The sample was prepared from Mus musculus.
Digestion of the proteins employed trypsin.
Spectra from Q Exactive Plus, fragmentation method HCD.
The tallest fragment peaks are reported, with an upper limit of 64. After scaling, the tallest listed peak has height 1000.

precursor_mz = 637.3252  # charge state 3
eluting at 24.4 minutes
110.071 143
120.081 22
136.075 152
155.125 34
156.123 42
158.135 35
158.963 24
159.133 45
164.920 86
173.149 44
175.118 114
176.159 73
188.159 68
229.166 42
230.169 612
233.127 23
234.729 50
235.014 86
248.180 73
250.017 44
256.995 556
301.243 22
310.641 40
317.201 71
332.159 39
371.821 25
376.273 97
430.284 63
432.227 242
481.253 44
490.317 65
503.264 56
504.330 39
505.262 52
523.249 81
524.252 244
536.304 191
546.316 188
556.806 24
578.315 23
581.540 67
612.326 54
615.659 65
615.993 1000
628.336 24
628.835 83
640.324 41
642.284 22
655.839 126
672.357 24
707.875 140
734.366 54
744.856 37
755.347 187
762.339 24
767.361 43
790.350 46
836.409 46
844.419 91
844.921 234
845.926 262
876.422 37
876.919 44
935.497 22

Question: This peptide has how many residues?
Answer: 10 residues.

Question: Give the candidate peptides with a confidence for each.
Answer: [TMT6plex]-SDAHDK[TMT6plex]M[Oxidation]DC[Carbamidomethyl]K[TMT6plex] (99%)

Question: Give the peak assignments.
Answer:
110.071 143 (immonium H)
120.081 22 (?)
136.075 152 (?)
155.125 34 (?)
156.123 42 (?)
158.135 35 (?)
158.963 24 (?)
159.133 45 (?)
164.920 86 (?)
173.149 44 (?)
175.118 114 (?)
176.159 73 (?)
188.159 68 (?)
229.166 42 (?)
230.169 612 (intact tag)
233.127 23 (?)
234.729 50 (?)
235.014 86 (?)
248.180 73 (?)
250.017 44 (?)
256.995 556 (?)
301.243 22 (?)
310.641 40 (?)
317.201 71 (b1)
332.159 39 (?)
371.821 25 (?)
376.273 97 (y1)
430.284 63 (?)
432.227 242 (b2)
481.253 44 (?)
490.317 65 (?)
503.264 56 (b3)
504.330 39 (?)
505.262 52 (?)
523.249 81 (?)
524.252 244 (?)
536.304 191 (y2)
546.316 188 (y5-CH4SO²⁺)
556.806 24 (b6²⁺)
578.315 23 (y5²⁺)
581.540 67 (?)
612.326 54 (a4)
615.659 65 (?)
615.993 1000 (prec-CH4SO³⁺)
628.336 24 (?)
628.835 83 (?)
640.324 41 (b4)
642.284 22 (?)
655.839 126 (?)
672.357 24 (?)
707.875 140 (?)
734.366 54 (y4-CH4SO)
744.856 37 (?)
755.347 187 (b5)
762.339 24 (?)
767.361 43 (?)
790.350 46 (?)
836.409 46 (?)
844.419 91 (?)
844.921 234 (?)
845.926 262 (?)
876.422 37 (?)
876.919 44 (?)
935.497 22 (?)

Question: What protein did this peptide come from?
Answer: DNA polymerase delta catalytic subunit (Pold1, P52431), residues 816 to 825.

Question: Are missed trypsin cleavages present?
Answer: After K6; 1 in total.

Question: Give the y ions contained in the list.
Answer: y1, y2 and y5.

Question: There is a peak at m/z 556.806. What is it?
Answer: For m/z 556.806, the assignment is b6²⁺: the first 6 residues (SDAHDK), charge 2+.